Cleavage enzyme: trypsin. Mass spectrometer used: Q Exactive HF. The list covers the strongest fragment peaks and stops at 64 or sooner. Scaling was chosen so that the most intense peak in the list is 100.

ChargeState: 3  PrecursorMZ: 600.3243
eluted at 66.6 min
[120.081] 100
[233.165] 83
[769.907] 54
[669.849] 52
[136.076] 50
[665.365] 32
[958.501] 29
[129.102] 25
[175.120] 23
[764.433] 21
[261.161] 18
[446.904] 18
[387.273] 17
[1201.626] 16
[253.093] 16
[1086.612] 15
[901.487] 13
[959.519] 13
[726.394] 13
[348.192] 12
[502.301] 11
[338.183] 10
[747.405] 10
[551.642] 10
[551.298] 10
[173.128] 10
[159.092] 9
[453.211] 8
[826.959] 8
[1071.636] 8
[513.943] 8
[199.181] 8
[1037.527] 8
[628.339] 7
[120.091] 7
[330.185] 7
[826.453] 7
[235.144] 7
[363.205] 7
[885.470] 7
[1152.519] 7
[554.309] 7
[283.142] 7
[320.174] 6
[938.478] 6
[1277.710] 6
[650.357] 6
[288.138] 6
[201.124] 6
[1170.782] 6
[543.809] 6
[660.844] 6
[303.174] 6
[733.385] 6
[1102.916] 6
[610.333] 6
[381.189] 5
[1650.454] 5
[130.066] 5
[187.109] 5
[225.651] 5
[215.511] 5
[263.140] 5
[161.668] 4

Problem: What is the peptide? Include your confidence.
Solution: {"FISIHDKGHVYDVIR": "99%"}

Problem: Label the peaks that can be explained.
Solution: 120.081 [imm(F)]; 136.076 [imm(Y)]; 173.128 [int. IS-CO]; 175.120 [y1]; 201.124 [int. IS]; 233.165 [a2]; 235.144 [int. VY-CO]; 253.093 [int. HD]; 261.161 [b2]; 263.140 [int. VY]; 320.174 [int. SIH-H2O]; 330.185 [b3-H2O]; 338.183 [int. SIH]; 348.192 [b3]; 381.189 [int. HDK]; 387.273 [y3]; 453.211 [int. SIHD]; 502.301 [y4]; 543.809 [y9 2+]; 660.844 [y11-H2O 2+]; 665.365 [y5]; 669.849 [y11 2+]; 726.394 [y12 2+]; 747.405 [y6-NH3]; 764.433 [y6]; 769.907 [y13 2+]; 826.453 [y14 2+]; 826.959 [y14 2+ isotope]; 901.487 [y7]; 1086.612 [y9]; 1201.626 [y10]

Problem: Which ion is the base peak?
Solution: The m/z 120.081 peak is imm(F), meaning the immonium ion of phenylalanine.

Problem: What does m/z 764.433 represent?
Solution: m/z 764.433 is identified as y6, representing the last 6 residues (VYDVIR), charge 1+.

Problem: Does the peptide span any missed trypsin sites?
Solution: 1 (after K7).

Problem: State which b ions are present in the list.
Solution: b2 and b3.